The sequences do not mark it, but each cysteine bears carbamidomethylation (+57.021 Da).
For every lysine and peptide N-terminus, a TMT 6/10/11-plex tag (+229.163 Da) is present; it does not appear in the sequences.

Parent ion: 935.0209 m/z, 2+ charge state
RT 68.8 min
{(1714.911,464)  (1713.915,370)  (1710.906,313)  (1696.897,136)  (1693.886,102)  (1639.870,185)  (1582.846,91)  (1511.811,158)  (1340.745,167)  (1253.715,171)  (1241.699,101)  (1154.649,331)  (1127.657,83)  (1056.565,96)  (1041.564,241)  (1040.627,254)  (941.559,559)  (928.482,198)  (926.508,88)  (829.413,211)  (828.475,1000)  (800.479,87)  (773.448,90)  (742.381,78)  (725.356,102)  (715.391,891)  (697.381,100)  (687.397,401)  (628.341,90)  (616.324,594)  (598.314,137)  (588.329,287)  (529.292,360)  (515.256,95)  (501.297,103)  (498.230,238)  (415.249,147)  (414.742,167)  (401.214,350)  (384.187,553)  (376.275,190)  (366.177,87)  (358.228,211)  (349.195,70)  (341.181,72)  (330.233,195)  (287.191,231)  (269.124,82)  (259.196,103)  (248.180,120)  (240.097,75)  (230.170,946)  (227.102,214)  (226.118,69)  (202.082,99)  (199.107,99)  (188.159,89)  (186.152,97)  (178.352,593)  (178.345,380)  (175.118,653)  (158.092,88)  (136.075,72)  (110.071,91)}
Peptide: GAGNSVLLVSNLNPER
Confidence: 99%
Alternative assignments: n/a
Error: -2.5 ppm
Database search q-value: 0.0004
Residues whose order the peaks leave open: P14-E15
Matched peaks: 828.475: b7, 230.170: whole tag, 715.391: b6, 175.118: y1, 616.324: b5, 941.559: b8, 384.187: y3-NH3, 687.397: a6, 529.292: b4, 401.214: y3, 1154.649: y10, 588.329: a5, 1040.627: b9, 1041.564: y9, 498.230: y4-NH3, 287.191: b1, 227.102: internal PE, 358.228: b2, 829.413: y7, 928.482: y8, 330.233: a2, 1253.715: y11, 1340.745: y12, 1511.811: y14, 415.249: b3, 598.314: b5-H2O, 501.297: a4, 259.196: a1, 725.356: y6-NH3, 1241.699: b11, 697.381: b6-H2O, 199.107: internal PE-CO, 202.082: internal NS, 515.256: y4, 1582.846: y15, 628.341: y5, 158.092: y1-NH3, 926.508: precursor-NH3++, 800.479: a7, 1127.657: b10, 742.381: y6

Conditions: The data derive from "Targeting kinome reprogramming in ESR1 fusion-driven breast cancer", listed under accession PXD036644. Organisms in this study: Homo sapiens and Mus musculus. Recorded for this sample: material: patient-derived xenograft tumor; clinical group: ER-positive breast cancer; fraction: 04. Enzyme used for proteolysis: trypsin. Data were collected with HCD fragmentation on LTQ Orbitrap.